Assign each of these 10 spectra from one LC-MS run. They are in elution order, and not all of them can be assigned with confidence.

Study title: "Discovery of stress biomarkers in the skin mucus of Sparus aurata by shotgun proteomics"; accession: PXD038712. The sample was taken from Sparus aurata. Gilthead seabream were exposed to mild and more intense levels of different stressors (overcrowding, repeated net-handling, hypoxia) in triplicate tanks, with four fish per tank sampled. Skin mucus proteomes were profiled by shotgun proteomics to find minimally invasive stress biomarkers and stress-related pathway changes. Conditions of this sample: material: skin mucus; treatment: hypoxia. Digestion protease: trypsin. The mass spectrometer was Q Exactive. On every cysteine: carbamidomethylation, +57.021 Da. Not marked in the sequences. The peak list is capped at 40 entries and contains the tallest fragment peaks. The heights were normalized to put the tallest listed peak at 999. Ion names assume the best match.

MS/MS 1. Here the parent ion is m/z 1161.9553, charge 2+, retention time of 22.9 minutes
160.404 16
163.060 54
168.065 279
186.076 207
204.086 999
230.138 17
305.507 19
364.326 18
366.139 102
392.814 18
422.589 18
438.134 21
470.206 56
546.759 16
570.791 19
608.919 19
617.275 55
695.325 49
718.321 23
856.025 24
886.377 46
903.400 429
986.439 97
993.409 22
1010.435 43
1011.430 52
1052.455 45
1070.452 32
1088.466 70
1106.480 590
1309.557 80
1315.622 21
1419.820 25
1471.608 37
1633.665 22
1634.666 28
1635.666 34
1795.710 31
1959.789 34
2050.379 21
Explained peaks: no assignments
Proposed peptide: unidentified
Neutral mass: 2321.896 Da

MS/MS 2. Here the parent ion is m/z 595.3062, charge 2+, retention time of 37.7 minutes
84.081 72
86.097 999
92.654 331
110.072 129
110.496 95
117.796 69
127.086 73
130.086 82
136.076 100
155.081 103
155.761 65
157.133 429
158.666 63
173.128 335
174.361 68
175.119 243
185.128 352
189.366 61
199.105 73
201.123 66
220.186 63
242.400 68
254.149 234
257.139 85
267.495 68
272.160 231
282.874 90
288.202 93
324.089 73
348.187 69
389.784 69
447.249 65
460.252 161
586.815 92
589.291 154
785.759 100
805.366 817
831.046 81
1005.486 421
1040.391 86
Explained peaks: no assignments
Proposed peptide: no reliable match
Neutral mass: 1188.598 Da

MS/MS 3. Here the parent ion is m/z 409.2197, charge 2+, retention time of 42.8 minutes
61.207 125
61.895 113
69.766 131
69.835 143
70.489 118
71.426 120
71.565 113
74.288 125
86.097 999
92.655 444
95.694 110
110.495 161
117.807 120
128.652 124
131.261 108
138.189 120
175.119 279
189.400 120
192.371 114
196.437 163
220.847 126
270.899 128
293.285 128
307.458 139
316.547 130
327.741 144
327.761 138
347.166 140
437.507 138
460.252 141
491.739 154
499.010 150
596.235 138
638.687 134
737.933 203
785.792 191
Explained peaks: no assignments
Proposed peptide: no reliable match
Neutral mass: 816.425 Da

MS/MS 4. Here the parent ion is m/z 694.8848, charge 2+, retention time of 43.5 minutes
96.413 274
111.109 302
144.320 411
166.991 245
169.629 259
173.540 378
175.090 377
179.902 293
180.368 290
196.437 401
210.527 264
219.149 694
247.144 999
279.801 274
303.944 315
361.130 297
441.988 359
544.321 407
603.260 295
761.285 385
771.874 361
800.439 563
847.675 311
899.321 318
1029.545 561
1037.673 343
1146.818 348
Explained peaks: 544.32: y4, 800.44: y6 +QQ, 1029.55: y8 +TQ, 247.14: b2 +VF, 219.15: a2
Proposed peptide: VFITQQQQIQR - 90%
Matched intensity: 31%
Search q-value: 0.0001
From protein: Envoplakin-like (LOC115575925, A0A671TZM8)
Location: 579-589
Neutral mass: 1387.755 Da

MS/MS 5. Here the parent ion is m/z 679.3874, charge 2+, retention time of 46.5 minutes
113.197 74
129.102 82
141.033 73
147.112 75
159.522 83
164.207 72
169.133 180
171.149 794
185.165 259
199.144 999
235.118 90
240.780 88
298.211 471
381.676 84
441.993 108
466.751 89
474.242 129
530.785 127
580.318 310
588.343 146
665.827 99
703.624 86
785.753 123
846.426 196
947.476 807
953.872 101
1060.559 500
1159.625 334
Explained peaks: no assignments
Proposed peptide: unassigned
Neutral mass: 1356.760 Da

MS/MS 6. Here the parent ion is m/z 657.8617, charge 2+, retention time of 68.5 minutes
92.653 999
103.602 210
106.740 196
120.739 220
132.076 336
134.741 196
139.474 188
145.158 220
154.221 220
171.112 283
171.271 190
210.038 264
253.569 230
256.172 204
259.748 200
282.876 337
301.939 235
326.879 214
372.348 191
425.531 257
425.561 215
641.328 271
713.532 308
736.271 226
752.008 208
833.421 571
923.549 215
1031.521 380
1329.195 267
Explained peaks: 833.42: y8, 1031.52: y10 +PT, 171.11: b2 +AV
Proposed peptide: AVLPTPGNTAAFR - 90%
Matched intensity: 15%
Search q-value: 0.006
From protein: Conserved oligomeric Golgi complex subunit 5 (COG5, A0A671VD51)
Location: 291-303
Neutral mass: 1313.709 Da

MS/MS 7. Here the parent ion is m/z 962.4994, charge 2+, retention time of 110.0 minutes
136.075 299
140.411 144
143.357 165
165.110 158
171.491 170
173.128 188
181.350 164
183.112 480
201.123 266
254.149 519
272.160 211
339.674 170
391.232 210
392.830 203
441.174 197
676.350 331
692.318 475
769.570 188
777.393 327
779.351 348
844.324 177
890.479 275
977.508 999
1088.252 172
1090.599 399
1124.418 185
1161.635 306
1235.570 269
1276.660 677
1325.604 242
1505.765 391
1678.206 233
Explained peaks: 676.35: y6, 777.39: y7 +T, 890.48: y8 +L, 977.51: y9 +S, 1090.60: y10 +I, 1161.64: y11 +A, 1276.66: y12 +D, 1505.77: y14 +TQ, 201.12: b2 +VT, 272.16: b3 +A, 183.11: b2-H2O, 254.15: b3-H2O, 173.13: a2
Proposed peptide: VTAFTQDAISLTTGEELK - 99%
Matched intensity: 56%
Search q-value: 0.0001
Neutral mass: 1922.984 Da

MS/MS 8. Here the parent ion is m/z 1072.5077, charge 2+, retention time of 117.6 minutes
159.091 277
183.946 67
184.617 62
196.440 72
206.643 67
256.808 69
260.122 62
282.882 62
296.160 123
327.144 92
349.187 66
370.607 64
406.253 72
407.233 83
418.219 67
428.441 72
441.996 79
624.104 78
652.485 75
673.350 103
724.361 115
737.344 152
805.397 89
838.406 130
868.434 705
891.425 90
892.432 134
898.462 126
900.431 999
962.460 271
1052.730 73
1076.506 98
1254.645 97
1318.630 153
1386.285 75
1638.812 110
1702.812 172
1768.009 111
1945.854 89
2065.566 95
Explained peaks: no assignments
Proposed peptide: unassigned
Neutral mass: 2143.001 Da

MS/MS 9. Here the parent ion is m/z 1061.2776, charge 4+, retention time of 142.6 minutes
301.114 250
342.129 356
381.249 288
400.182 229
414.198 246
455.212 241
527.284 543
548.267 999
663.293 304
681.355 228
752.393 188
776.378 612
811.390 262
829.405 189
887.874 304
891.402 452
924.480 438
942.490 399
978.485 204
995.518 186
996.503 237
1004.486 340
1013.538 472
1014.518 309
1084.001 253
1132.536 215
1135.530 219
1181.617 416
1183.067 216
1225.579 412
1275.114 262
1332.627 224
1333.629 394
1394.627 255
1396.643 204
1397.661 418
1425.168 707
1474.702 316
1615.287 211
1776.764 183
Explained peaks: 548.27: y5, 663.29: y6 +D, 776.38: y7 +L, 891.40: y8 +D, 1004.49: y9 +L, 1135.53: y10 +M, 1394.63: y12 +QM, 1132.54: y19++, 1225.58: y21++ +SV, 1275.11: y22++ +V, 1332.63: y23++ +D, 1425.17: y25++ +GQ, 1474.70: y26++ +V, 1615.29: y29++ +PAL, 414.20: b4, 527.28: b5 +I, 829.41: b8 +NST, 942.49: b9 +I, 1181.62: b12 +APA, 811.39: b8-H2O, 924.48: b9-H2O, 995.52: b10-H2O, 996.50: b10-NH3, 301.11: internal GQD, 381.25: internal PALV, 400.18: internal VGQD
Proposed peptide: AVENINSTIAPALVGQDVSVVEQERIDQMMLDLDGTENK - 99%
Matched intensity: 70%
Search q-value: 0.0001
From protein: phosphopyruvate hydratase (eno1b, A0A671XLB5)
Location: 114-152
Neutral mass: 4241.081 Da

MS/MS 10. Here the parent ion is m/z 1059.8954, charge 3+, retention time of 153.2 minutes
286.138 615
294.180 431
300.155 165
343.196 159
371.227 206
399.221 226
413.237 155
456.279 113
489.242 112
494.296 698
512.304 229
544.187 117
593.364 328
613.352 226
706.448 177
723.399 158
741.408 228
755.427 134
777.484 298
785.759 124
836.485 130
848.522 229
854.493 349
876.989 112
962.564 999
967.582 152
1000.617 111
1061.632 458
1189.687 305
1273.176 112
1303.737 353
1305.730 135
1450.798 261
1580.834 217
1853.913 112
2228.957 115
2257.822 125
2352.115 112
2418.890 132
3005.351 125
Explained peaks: 294.18: y2 +FK, 494.30: y4 +SI, 593.36: y5 +V, 706.45: y6 +L, 777.48: y7 +A, 848.52: y8 +A, 962.56: y9 +N, 1061.63: y10 +V, 1189.69: y11 +Q, 1303.74: y12 +N, 1450.80: y13 +F, 286.14: b3 +VAD, 399.22: b4 +I, 512.30: b5 +L, 613.35: b6 +T, 741.41: b7 +Q, 854.49: b8 +L, 967.58: b9 +L, 723.40: b7-H2O, 836.49: b8-H2O, 371.23: a4, 300.16: internal ADI, 343.20: internal LTQ, 413.24: internal ADIL, 456.28: internal ILTQ, 489.24: internal FNQV
Proposed peptide: VADILTQLLQTDDTAEFNQVNAALVSIFK - 99%
Matched intensity: 81%
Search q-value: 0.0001
From protein: Apoptosis inhibitor 5 (API5, A0A671XXL9)
Location: 100-128
Neutral mass: 3176.664 Da